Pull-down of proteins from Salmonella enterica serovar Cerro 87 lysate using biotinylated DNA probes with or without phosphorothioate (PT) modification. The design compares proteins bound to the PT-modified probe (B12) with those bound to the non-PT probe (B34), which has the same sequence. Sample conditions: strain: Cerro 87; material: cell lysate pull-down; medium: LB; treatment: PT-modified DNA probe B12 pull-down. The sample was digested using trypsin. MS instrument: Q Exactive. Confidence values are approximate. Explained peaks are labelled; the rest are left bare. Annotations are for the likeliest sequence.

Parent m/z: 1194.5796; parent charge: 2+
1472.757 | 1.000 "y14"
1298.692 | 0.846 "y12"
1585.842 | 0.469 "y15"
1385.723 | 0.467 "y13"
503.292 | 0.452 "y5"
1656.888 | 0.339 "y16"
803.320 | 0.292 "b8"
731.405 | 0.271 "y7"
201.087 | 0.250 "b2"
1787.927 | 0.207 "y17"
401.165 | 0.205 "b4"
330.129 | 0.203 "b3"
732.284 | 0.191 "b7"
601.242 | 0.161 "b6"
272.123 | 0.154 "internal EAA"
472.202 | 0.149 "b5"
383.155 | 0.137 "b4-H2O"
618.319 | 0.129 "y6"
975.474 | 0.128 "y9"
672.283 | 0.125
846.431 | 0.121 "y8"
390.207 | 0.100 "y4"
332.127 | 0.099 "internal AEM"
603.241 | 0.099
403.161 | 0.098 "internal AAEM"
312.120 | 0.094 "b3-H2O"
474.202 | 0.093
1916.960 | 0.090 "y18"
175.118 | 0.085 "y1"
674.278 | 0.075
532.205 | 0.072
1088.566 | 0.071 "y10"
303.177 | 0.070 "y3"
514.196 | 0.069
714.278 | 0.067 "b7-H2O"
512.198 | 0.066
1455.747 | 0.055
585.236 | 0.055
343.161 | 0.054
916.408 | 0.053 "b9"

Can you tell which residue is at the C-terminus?
The residue is arginine (R).

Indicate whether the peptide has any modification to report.
No.

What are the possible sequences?
AEEAAEMAISSPLLEDIDLSGAR, 99%

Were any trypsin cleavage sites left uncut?
Zero.

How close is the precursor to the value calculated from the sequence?
The calculated m/z is 1194.5836, so the error is -3.3 ppm.

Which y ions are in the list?
y1, y3, y4, y5, y6, y7, y8, y9, y10, y12, y13, y14, y15, y16, y17 and y18.